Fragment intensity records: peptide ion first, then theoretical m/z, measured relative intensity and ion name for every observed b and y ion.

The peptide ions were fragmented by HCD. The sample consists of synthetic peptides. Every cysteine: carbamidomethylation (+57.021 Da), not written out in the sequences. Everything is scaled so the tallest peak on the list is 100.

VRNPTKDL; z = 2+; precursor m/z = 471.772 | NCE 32
132.102	13 <y1>
247.129	24 <y2>
256.177	11 <b2>
284.664	2 <b5 2+>
348.711	3 <b6 2+>
370.220	33 <b3>
375.224	14 <y3>
406.225	100 <b7 2+>
467.272	2 <b4>
476.271	2 <y4>
568.320	73 <b5>
573.324	3 <y5>
687.367	3 <y6>
696.415	50 <b6>
811.442	14 <b7>
843.468	2 <y7>

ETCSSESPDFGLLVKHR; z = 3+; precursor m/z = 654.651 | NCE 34
175.119	83 <y1>
231.098	10 <b2>
312.178	32 <y2>
326.716	3 <y5 2+>
383.258	3 <y6 2+>
411.769	7 <y7 2+>
440.273	49 <y3>
485.303	41 <y8 2+>
539.341	49 <y4>
542.817	12 <y9 2+>
591.343	100 <y10 2+>
634.859	61 <y11 2+>
652.425	51 <y5>
699.380	17 <y12 2+>
742.896	24 <y13 2+>
765.509	13 <y6>
786.412	29 <y14 2+>
822.531	54 <y7>
866.428	11 <y15 2+>
969.599	31 <y8>
1084.626	22 <y9>
1181.679	45 <y10>
1268.711	14 <y11>
1484.786	4 <y13>

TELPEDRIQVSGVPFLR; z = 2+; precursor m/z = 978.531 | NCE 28
175.119	14 <y1>
636.383	86 <y11 2+>
693.896	29 <y12 2+>
863.486	100 <y15 2+>

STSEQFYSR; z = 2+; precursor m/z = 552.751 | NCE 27
175.119	5 <y1>
189.087	36 <b2>
262.151	15 <y2>
276.119	2 <b3>
350.674	5 <y5 2+>
405.162	4 <b4>
425.214	27 <y3>
458.712	5 <y7 2+>
509.235	4 <y8 2+>
533.220	2 <b5>
572.283	48 <y4>
680.289	1 <b6>
700.341	51 <y5>
829.384	28 <y6>
916.416	100 <y7>
1017.464	1 <y8>